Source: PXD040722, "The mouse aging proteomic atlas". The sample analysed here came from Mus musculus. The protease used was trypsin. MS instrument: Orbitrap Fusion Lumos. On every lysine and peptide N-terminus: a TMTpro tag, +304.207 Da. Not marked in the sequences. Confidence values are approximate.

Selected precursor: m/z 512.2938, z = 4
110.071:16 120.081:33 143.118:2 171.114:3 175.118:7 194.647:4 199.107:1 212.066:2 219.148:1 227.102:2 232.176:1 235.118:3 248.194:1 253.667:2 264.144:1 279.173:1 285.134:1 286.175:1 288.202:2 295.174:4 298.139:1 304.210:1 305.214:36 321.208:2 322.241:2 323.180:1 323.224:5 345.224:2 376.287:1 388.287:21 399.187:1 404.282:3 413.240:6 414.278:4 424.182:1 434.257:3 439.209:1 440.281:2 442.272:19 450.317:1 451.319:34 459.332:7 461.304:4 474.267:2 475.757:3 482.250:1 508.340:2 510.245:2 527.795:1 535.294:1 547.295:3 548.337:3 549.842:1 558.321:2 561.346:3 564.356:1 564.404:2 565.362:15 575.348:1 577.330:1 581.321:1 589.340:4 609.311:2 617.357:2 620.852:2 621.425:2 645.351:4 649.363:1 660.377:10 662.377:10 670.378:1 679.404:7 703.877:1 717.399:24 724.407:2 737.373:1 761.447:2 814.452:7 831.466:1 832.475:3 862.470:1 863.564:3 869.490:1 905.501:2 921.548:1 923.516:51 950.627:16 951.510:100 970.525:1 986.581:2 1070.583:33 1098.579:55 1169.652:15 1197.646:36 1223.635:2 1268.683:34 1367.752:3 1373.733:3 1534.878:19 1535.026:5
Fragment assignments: y1+ (451.319), y2+ (565.362), y3+ (679.404), b1+ (442.272), b2+ (589.340), b2++ (295.174), b3+ (660.377), b4+ (717.399), b5+ (814.452), b6+ (951.510), b7+ (1098.579), b8+ (1197.646), b9+ (1268.683), b10+ (1367.752), y3-NH3+ (662.377), y4-NH3+ (761.447), a1+ (414.278), a2+ (561.346), a6+ (923.516), a7+ (1070.583), a8+ (1169.652), VA-CO internal (143.118), VA internal (171.114), PH internal (235.118), HF internal (285.134), GPHF internal (439.209), imm. H (110.071), imm. F (120.081), cleaved tag (305.214)
Top candidate: HFAGPHFVAVNNK
Confidence: 0.99
Mods: only the fixed ones
Theoretical neutral mass: 2045.1456 Da
Precursor mass error: +0.2 ppm
Share of listed intensity explained: 74%
Cleavages seen: 12 of 12
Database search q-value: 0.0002
Protein: Tripartite motif-containing protein 3 (Trim3, Q9R1R2)
Measured neutral mass: 2045.146 Da